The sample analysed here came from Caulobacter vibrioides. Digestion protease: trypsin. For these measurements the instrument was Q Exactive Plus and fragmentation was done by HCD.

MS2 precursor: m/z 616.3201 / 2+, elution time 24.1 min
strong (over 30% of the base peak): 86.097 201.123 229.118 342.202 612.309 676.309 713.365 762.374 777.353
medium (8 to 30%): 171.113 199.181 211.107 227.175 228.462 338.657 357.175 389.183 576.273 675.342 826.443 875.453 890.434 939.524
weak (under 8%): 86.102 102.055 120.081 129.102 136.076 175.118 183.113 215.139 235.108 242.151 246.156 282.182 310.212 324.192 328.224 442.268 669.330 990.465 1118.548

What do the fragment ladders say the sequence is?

The precursor at m/z 616.3201 with charge 2+ has a neutral mass of 1230.626 Da.

Here is the y series, read from the C-terminus and starting from water plus a proton (19.018):
y1 175.118: +156.100 = R
y2 246.156: +71.038 = A
y 576.273: +330.117 = a stretch of undetermined residues
y 675.342: +99.069 = V
y 762.374: +87.032 = S
y 875.453: +113.079 = L/I
y 1118.548: +243.095 = possibly D + Q, or E + N, or G + W (order not shown)
From the last y ion up to MH+: 113.08 = L/I

b series from the N-terminal end, starting value H+ (1.007):
b2 171.113: +170.106 = possibly A + V, or G + L/I (order not shown)
b3 242.151: +71.038 = A
b4 357.175: +115.024 = D

The complement of y 1118.548 lies 57.02 from b 171.113: G

What the steps support is LGADLSV[gap 330.117]AR; they leave the rest open. Read L as L or I.

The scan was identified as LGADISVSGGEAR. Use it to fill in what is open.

- SGGE: calculated 330.118, observed 330.117
Peptide mass: 1230.620 Da (calculated).

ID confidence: 99%
Fragment ions: 86.097: L/I immonium; 102.055: E immonium; 171.113: b2; 175.118: y1; 242.151: b3; 246.156: y2; 357.175: b4; 576.273: y6; 675.342: y7; 762.374: y8; 875.453: y9; 1118.548: y12